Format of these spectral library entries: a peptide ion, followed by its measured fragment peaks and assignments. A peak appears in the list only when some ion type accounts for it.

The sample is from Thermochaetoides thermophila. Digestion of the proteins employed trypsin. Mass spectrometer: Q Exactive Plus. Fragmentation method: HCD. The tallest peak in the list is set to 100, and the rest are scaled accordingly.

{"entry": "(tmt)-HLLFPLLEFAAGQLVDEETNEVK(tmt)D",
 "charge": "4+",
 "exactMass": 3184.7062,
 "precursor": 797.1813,
 "mz_values": [596.867, 740.463, 491.301, 120.080, 590.368, 593.396, 475.804, 719.414, 934.505, 230.170, 419.262, 950.601, 670.904, 833.454, 1192.722, 1307.605, 705.920, 670.398, 370.736, 532.344, 988.552, 1063.681, 453.271, 480.312, 245.076, 183.148, 102.054, 1406.678, 1192.583, 257.124, 243.133, 216.097, 1290.591, 299.171, 211.143],
 "intensity_values": [100.0, 96.0, 86.2, 57.3, 53.1, 47.3, 38.5, 33.9, 33.2, 32.5, 32.1, 30.5, 30.3, 28.4, 27.6, 27.1, 24.1, 22.3, 20.4, 17.6, 17.4, 13.9, 13.7, 13.7, 13.3, 13.0, 12.8, 12.7, 12.3, 11.2, 11.0, 10.5, 9.9, 9.8, 9.7],
 "ann": ["b_8 2+", "b_4", "y_2", "imm. F", "y_3", "b_3", "b_6 2+", "y_4", "y_6", "cleaved tag", "b_5 2+", "b_6", "b_9 2+ iso1", "y_5", "b_8", "y_9", "b_10 2+", "b_9 2+", "b_4 2+", "b_7 2+", "b_16-H2O 2+", "b_7", "int. PLLE", "b_2", "int. DE", "int. PL-CO", "imm. E", "y_10", "y_8", "int. AGQ", "int. LE", "int. TN", "y_9-NH3", "int. GQL", "int. PL"]}
P(correct): 99%

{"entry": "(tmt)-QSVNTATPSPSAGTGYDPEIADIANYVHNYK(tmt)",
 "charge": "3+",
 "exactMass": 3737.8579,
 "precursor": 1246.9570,
 "mz_values": [931.503, 790.439, 830.456, 1115.586, 653.381, 938.993, 1237.644, 889.507, 759.418, 938.494, 539.337, 658.369, 230.169, 526.249, 376.274, 1166.615, 1052.572, 544.328, 227.102, 903.512, 1536.794, 1465.762, 675.871, 445.260, 1370.707, 358.227, 1350.733, 913.493, 930.491, 395.723, 1299.673, 1087.587, 802.460, 340.185, 136.075, 768.903, 1528.784, 812.446, 199.107, 929.982, 731.422, 1097.583, 185.091],
 "intensity_values": [100.0, 53.7, 50.1, 35.1, 34.5, 32.4, 26.3, 26.1, 24.2, 19.8, 16.6, 15.7, 14.4, 14.2, 13.7, 13.4, 13.3, 13.0, 11.7, 10.9, 9.7, 9.4, 9.4, 8.6, 8.5, 8.3, 8.1, 7.9, 7.7, 7.0, 6.2, 5.8, 5.5, 5.0, 4.9, 4.8, 4.7, 4.7, 4.6, 4.5, 4.5, 3.9, 3.8],
 "ann": ["b_7", "y_4", "b_6", "b_9", "y_3", "y_14 2+ iso1", "y_8", "y_5", "b_5", "y_14 2+", "y_2", "b_4", "cleaved tag", "int. PEIAD", "y_1", "y_7", "y_6", "b_3", "int. PE", "a_7", "y_11", "y_10", "y_9 2+", "b_2", "b_12", "b_1", "y_9", "b_7-H2O", "y_14-NH3 2+ iso1", "y_4 2+", "b_11", "a_9", "a_6", "int. PEI", "imm. Y", "y_11 2+", "b_14", "b_6-H2O", "int. TP", "y_14-NH3 2+", "a_5", "b_9-H2O", "int. PS"]}
P(correct): 99%